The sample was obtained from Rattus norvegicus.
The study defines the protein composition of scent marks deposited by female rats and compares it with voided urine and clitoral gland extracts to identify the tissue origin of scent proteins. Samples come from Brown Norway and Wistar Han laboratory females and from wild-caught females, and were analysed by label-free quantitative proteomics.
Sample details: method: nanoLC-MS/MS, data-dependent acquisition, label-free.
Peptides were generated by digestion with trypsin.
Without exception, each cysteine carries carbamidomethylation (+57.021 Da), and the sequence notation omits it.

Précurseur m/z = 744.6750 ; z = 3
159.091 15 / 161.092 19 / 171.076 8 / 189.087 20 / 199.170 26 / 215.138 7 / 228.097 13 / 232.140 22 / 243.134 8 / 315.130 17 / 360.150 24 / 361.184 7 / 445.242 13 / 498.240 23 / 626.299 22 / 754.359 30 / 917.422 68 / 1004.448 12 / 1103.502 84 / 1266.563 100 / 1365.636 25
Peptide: STGNIGSSYVYWYQQHEGR, probability 99%
Modified residues: none
Share of listed intensity explained: 85%
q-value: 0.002
Protein: RCG36811 (rCG_36811, A6JSD6)
Observed mass: 2231.003 Da
Stretches of unproven order: S1-T2, G3-N4, I5-Y9, G18-R19
Assignments:
232.140,y2
361.184,y3
498.240,y4
626.299,y5
754.359,y6
917.422,y7
1103.502,y8
1266.563,y9
1365.636,y10
189.087,b2
360.150,b4
171.076,b2-H2O
228.097,b3-H2O
161.092,a2
159.091,imm(W)